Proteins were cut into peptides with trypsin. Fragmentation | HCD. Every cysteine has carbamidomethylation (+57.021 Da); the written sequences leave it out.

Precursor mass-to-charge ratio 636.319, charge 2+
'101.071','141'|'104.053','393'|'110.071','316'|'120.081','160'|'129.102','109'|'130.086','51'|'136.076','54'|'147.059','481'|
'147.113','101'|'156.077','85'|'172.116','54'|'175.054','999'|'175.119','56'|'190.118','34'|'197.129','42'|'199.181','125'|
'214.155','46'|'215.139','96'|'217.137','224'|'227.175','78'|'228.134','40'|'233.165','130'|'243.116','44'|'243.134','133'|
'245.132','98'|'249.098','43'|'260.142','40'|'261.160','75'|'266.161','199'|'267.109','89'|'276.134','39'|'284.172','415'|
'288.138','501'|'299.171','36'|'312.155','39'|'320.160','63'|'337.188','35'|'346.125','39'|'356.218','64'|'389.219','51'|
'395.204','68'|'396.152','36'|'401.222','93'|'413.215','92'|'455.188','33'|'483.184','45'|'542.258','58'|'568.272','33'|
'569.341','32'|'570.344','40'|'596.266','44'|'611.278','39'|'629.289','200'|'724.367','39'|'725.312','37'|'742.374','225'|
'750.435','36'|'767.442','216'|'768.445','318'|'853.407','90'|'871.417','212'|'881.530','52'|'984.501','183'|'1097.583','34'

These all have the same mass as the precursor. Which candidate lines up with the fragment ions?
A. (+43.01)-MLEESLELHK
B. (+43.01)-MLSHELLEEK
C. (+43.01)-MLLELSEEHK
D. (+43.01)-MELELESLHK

Select C ((+43.01)-MLLELSEEHK). Looking at matched b and y ions, we get 6 for A, 5 for B, 12 for C and 4 for D.

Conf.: 0.99
Fragment annotation:
b1: 175.054
b2: 288.138
a1: 147.059
y2: 284.172
Imm-M: 104.053
Imm-H: 110.071
y6: 742.374
y7: 871.417
y5: 629.289
y2-H2O: 266.161
y8: 984.501
int(LE): 243.134
int(LL-CO): 199.181
y1-H2O: 129.102
y1: 147.113
int(LE-CO): 215.139
b3: 401.222
y3: 413.215
y7-H2O: 853.407
int(EH): 267.109
int(LL): 227.175
y3-H2O: 395.204
int(LLE): 356.218
y4: 542.258
y1-NH3: 130.086
int(SEEH): 483.184
int(EH-H2O): 249.098
a2: 260.142
y5-H2O: 611.278
int(SEE): 346.125
y6-H2O: 724.367
int(EEH): 396.152
y9: 1097.583